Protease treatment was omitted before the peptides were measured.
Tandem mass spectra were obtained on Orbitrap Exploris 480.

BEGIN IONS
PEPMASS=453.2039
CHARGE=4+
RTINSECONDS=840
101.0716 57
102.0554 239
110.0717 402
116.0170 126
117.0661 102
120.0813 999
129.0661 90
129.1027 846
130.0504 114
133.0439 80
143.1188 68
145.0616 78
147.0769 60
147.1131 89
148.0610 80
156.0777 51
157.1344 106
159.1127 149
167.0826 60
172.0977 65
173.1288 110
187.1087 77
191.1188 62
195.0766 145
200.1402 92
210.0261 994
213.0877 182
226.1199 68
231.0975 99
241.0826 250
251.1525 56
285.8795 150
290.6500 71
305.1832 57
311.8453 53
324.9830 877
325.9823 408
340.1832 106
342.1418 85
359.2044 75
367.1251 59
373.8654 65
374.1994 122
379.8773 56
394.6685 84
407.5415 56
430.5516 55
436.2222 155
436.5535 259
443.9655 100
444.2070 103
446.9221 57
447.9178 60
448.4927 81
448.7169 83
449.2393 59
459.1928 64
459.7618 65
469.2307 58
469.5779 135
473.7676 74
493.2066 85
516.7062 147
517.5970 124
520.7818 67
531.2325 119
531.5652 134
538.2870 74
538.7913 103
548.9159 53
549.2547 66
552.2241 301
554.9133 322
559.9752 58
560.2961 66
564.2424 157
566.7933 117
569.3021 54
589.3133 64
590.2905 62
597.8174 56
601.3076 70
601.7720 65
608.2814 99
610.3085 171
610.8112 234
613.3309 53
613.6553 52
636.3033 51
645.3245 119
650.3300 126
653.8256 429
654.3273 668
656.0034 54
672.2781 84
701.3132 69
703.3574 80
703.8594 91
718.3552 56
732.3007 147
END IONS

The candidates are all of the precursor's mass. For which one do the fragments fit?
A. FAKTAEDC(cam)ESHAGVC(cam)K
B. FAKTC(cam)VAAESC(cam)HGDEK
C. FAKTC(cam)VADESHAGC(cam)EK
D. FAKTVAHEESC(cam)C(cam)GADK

C fits best.

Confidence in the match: secure
Marked peaks:
120.0813  imm F
129.1027  y1-H2O
110.0717  imm H
554.9133  y15 3+
552.2241  y10 2+
102.0554  imm E
564.2424  y5
516.7062  y9 2+
732.3007  y13 2+
531.5652  y14 3+ iso1
531.2325  y14 3+
608.2814  b5
147.1131  y1
493.2066  y4
394.6685  y7 2+
133.0439  imm C(cam)
701.3132  y6
459.1928  y8 2+
191.1188  a2